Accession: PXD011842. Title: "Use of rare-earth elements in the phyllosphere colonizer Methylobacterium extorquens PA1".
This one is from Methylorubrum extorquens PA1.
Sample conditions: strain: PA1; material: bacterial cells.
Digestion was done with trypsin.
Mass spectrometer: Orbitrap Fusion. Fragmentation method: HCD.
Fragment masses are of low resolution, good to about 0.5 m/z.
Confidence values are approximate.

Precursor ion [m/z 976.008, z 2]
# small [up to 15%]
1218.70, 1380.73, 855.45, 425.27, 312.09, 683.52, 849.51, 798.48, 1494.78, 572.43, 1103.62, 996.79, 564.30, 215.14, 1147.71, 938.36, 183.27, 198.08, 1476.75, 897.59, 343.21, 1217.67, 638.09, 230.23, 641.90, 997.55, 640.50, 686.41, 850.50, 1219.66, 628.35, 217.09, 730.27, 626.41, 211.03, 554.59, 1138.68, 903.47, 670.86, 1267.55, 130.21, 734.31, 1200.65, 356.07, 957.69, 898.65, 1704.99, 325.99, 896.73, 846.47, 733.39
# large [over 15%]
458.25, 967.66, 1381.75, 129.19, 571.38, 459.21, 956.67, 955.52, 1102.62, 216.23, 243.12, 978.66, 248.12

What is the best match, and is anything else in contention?
ELLSKYDFPGDDIPITK
Chance of being right: 99%

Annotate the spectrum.
458.25 y4, 129.19 y1-H2O, 571.38 b5 or y5, 459.21 y4 13C, 955.52 y9, 1102.62 y10, 243.12 b2, 978.66 b8-H2O, 248.12 y2, 1380.73 y12, 425.27 b4-H2O, 849.51 b7, 798.48 y14 2+, 1103.62 y10 13C, 215.14 a2, 1476.75 b13-NH3, 343.21 y3-H2O, 1217.67 y11, 230.23 y2-H2O, 686.41 y6, 850.50 b7 13C, 734.31 b6, 1200.65 y11-NH3

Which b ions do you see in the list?
b2, b6 and b7.

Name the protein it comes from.
Elongation factor Tu (tuf, A0AAX3WDS1), residues 156 to 172.

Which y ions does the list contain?
y2, y4, y6, y9, y10, y11, y12 and y14.